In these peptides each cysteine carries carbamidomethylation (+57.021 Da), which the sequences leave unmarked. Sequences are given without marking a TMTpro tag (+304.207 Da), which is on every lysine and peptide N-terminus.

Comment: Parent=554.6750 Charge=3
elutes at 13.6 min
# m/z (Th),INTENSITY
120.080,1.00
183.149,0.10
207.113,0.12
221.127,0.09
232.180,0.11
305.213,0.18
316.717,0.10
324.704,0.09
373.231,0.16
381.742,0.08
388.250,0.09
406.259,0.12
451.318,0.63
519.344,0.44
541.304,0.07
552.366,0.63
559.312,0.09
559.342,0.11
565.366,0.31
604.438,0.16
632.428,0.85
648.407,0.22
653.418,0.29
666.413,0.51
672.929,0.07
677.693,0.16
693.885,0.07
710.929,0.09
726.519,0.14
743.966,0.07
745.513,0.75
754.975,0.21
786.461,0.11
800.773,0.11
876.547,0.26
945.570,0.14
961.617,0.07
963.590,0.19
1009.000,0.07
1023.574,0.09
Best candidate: TLLLMSFTK
Estimated probability: 0.99
Mods: only the fixed ones
Formula: C65[13C]14H134N12[15N]4O19S
Monoisotopic mass: 1661.0083 Da
Precursor error: -3.1 ppm
Explained intensity: 60%
Protein match: Trafficking protein particle complex subunit 10 (TRAPPC10, P48553)
Protein's organism: Homo sapiens
Measured neutral mass: 1661.003 Da
Ion assignments: 120.08 = imm. F | 632.43 = b3+ | 745.51 = b4+ | 451.32 = y1+ | 552.37 = y2+ | 519.34 = b2+ | 876.55 = b5+ | 963.59 = b6+ | 305.21 = whole tag | 604.44 = a3+ | 945.57 = b6-H2O+ | 406.26 = b1+ | 786.46 = y4+

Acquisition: The material is from Homo sapiens. Conditions of this sample: run type: fraction series; material: spinal cord tissue; extract: high-pH reversed-phase peptide fraction; fraction: 62. The proteins were cleaved with trypsin. Spectra were recorded on Orbitrap Astral using HCD fragmentation.